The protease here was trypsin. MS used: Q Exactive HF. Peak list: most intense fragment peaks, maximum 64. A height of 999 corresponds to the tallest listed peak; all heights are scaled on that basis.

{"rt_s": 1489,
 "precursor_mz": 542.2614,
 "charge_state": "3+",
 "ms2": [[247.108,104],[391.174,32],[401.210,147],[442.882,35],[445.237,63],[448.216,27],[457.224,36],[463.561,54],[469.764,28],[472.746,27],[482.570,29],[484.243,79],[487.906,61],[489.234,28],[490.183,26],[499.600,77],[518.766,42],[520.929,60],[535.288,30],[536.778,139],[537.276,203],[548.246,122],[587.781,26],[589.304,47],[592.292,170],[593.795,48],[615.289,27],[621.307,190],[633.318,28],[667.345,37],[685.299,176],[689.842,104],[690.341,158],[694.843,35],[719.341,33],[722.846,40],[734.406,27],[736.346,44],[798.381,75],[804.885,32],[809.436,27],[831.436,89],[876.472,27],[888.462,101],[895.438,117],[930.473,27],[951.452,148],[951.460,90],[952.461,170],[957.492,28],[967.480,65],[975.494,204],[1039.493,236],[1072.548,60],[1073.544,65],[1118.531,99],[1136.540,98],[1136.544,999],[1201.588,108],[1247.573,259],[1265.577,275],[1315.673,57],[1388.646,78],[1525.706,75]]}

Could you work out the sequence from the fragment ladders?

Neutral mass 1623.762 Da (precursor m/z 542.2614, 3+).

y series, reading in from the C-terminus, initial value water plus a proton (19.018):
y ion 401.210: +382.192 = an unread stretch
y ion 548.246: +147.036 = M(+15.99)
y ion 685.299: +137.053 = H
y ion 798.381: +113.082 = L/I
y ion 895.438: +97.057 = P
y ion 952.461: +57.023 = G
y ion 1039.493: +87.032 = S
y ion 1136.544: +97.051 = P
y ion 1265.577: +129.033 = E
y ion 1525.706: +260.129 = a gap that may be L/I + M(+15.99), or P + Y (this step gives no order)
Gap from the last y ion to MH+: 99.06 = V

b ions in order from the N-terminus, measured from a proton (1.007):
b2 247.108: +246.101 = a gap that may be M(+15.99) + V (this step gives no order)
b4 489.234: +242.126 = a gap that may be E + L/I, or K + N (this step gives no order)

Across the two ladders, b 247.108 to the complement of y 1525.706: 147.04 = M(+15.99)
Across the two ladders, b 247.108 to the complement of y 1265.577: 113.09 = L/I

From these steps alone: VM[Oxidation]LEPSGPLHM[Oxidation]<gap 382.192>. Any L could be I.

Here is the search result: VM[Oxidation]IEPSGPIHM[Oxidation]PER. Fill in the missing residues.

382.192 = PER (calculated 382.196)
Whole peptide: calculated 1623.775 Da, measured 1623.762.

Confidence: 0.99
Ions assigned:
247.108 → b2
401.210 → y3
448.216 → y7(2+)
489.234 → b4
520.929 → precursor-CH4SO(3+)
548.246 → y4
589.304 → PSGPIH internal
621.307 → y5-CH4SO
685.299 → y5
689.842 → y12(2+)
690.341 → y12(2+) M+1
798.381 → y6
831.436 → y7-CH4SO
876.472 → b9-CH4SO
888.462 → y8-CH4SO
895.438 → y7
952.461 → y8
975.494 → y9-CH4SO
1039.493 → y9
1072.548 → y10-CH4SO
1073.544 → y10-CH4SO M+1
1118.531 → y10-H2O
1136.544 → y10
1201.588 → y11-CH4SO
1247.573 → y11-H2O
1265.577 → y11
1525.706 → y13